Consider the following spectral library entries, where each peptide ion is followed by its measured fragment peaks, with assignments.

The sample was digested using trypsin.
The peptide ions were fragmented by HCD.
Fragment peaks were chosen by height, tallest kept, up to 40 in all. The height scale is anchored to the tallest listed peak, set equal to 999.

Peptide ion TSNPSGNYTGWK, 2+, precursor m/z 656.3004
101.071, 270 | 119.082, 175
129.103, 101 (y1-H2O) | 136.076, 93 (immonium Y)
143.118, 84 | 147.113, 167 (y1)
161.092, 146 (a2) | 169.098, 100
171.112, 149 | 175.119, 231
186.124, 639 | 189.087, 138 (b2)
201.123, 78 | 214.119, 202
244.165, 337 | 262.085, 133
300.156, 242 | 390.215, 130 (y3)
411.183, 85 | 491.263, 167 (y4)
505.241, 433 (y9++) | 527.320, 90
545.234, 153 | 556.279, 79
562.795, 129 | 654.325, 101 (y5)
712.390, 85 | 825.391, 290 (y7)
843.456, 78 | 912.416, 329 (y8)
917.458, 74 | 918.476, 134
968.419, 156 | 969.458, 149
991.448, 78 | 1009.472, 999 (y9)
1014.532, 321 | 1049.512, 189
1097.473, 187 | 1221.516, 109
Reliability: near certain

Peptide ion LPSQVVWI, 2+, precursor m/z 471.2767
120.081, 136 | 129.102, 129
129.467, 59 | 130.065, 107
132.081, 51 | 132.102, 444 (y1)
136.075, 45 | 141.102, 42
157.098, 69 | 159.092, 999 (immonium W)
165.055, 53 | 170.060, 50
183.149, 72 (a2) | 184.878, 48
187.087, 246 | 211.144, 47 (b2)
215.138, 58 | 223.789, 48
264.228, 46 | 295.142, 105 (int(PSQ-H2O))
301.155, 452 | 302.154, 57
303.307, 97 | 313.151, 195 (int(PSQ))
315.165, 54 (int(SQV)) | 318.181, 151 (y2)
343.180, 72 | 384.226, 73
409.958, 47 | 412.217, 240 (int(PSQV))
426.235, 193 (b4) | 485.278, 339
486.288, 52 | 497.309, 162 (a5)
511.288, 172 (int(PSQVV)) | 525.303, 292 (b5)
596.377, 89 (a6) | 598.367, 74
624.367, 193 (b6) | 810.450, 52 (b7)
Reliability: near certain